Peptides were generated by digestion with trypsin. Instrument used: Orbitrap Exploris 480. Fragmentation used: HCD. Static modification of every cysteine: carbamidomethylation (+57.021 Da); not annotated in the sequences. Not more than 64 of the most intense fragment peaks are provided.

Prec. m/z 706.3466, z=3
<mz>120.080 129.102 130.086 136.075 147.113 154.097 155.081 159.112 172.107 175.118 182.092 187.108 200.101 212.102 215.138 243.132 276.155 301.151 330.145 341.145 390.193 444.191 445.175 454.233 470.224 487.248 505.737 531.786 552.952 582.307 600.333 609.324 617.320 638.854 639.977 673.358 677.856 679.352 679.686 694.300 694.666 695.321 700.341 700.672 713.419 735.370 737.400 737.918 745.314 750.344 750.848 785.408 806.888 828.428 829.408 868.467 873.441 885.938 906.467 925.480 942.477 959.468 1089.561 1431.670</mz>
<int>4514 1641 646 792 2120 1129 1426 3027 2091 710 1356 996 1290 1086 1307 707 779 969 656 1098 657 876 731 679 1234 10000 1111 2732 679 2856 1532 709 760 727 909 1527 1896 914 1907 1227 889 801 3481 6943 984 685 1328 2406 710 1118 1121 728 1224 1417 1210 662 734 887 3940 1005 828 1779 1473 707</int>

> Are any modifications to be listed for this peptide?
No, nothing to report.

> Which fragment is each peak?
147.113 y1 | 276.155 y2 | 390.193 y3 | 487.248 y4 | 600.333 y5 | 713.419 y6 | 942.477 y8 | 1089.561 y9 | 609.324 y10²⁺ | 677.856 y11²⁺ | 735.370 y12²⁺ | 828.428 y14²⁺ | 885.938 y15²⁺ | 959.468 y16²⁺ | 639.977 y16³⁺ | 200.101 b2 | 129.102 y1-H2O | 130.086 y1-NH3 | 470.224 y4-NH3 | 925.480 y8-NH3 | 182.092 b2-H2O | 330.145 b3-NH3 | 444.191 b4-H2O | 445.175 b4-NH3 | 745.314 b7-H2O | 505.737 b9-H2O²⁺ | 694.300 b12-NH3²⁺ | 750.344 b13-H2O²⁺ | 750.848 b13-NH3²⁺ | 806.888 b14-H2O²⁺ | 172.107 a2 | 700.341 precursor-H2O³⁺ | 700.672 precursor-NH3³⁺ | 159.112 internal SV-CO | 187.108 internal SV | 212.102 internal PN | 341.145 internal PNE | 120.080 F immonium

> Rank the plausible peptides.
QAFDSVDHKFNDIIPNEK
How sure: secure